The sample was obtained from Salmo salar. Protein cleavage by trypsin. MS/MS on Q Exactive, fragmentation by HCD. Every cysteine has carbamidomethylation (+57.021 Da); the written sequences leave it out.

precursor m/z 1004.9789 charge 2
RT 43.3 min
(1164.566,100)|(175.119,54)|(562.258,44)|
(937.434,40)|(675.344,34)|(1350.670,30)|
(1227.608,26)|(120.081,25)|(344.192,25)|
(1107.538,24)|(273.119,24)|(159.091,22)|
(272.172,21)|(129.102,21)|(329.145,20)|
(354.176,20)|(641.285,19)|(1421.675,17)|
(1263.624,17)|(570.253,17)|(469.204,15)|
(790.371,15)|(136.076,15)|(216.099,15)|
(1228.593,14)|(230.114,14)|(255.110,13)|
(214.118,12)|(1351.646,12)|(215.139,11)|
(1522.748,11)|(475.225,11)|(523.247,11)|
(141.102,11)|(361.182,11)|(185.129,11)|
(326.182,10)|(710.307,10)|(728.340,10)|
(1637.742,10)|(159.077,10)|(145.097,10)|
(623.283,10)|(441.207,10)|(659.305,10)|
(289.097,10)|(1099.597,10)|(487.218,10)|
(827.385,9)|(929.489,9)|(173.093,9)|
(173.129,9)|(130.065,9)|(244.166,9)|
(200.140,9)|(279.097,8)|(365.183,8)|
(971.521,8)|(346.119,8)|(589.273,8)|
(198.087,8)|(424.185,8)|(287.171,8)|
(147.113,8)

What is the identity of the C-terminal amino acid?
Arginine, i.e. R.

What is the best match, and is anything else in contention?
1. GTGGVDTASVGGIFDISNADR	0.99

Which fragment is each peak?
1164.57 y11, 175.12 y1, 562.26 y5, 937.43 y8, 675.34 y6, 1350.67 y13, 120.08 imm(F), 1107.54 y10, 273.12 b4, 329.15 int GGVD, 354.18 b5-18, 641.29 b8-18, 1263.62 y12, 570.25 b7-18, 469.20 b6-18, 790.37 y7, 216.10 b3, 255.11 b4-18, 214.12 int GGV, 1522.75 y15, 475.23 y4, 361.18 y3, 159.08 b2, 145.10 int TA-28, 659.31 b8, 487.22 b6, 827.39 b10-18, 173.09 int TA, 198.09 b3-18

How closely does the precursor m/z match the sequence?
With a calculated m/z of 1004.9822, the error comes to -3.2 ppm.

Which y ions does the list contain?
y1, y3, y4, y5, y6, y7, y8, y10, y11, y12, y13 and y15.

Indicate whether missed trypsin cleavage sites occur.
Missed cleavages: none.